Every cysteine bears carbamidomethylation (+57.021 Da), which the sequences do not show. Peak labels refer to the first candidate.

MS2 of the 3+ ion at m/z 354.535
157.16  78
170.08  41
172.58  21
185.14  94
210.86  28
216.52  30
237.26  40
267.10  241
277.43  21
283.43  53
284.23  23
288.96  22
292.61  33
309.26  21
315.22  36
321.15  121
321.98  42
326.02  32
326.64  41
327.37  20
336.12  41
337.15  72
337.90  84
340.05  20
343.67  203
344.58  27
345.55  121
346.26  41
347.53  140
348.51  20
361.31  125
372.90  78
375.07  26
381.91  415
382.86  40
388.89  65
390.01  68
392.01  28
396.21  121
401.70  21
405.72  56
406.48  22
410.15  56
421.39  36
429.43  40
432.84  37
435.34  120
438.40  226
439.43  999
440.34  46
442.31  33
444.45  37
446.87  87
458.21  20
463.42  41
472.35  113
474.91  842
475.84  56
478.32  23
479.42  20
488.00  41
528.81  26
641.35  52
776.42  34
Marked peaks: [(439.43, "y7++"), (474.91, "y8++"), (321.15, "y5++ or b6++"), (435.34, "b8-H2O++"), (185.14, "b2"), (478.32, "y4")]
Candidate: LAVHYGVFR
Probability: 99%
Chemical formula: C51H76N14O11
Matched intensity: 38%
Bond coverage: 3 of 8
Measured neutral mass: 1060.583 Da
Order not fixed by the main ion series: V3-Y5, G6-R9

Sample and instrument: The analysed material came from Magallana gigas. Conditions of this sample: material: gill mitochondria; extract: phosphoprotein-enriched mitochondrial proteins. Proteolytic enzyme: trypsin. Fragments were measured at unit resolution, so match them within 0.5 m/z.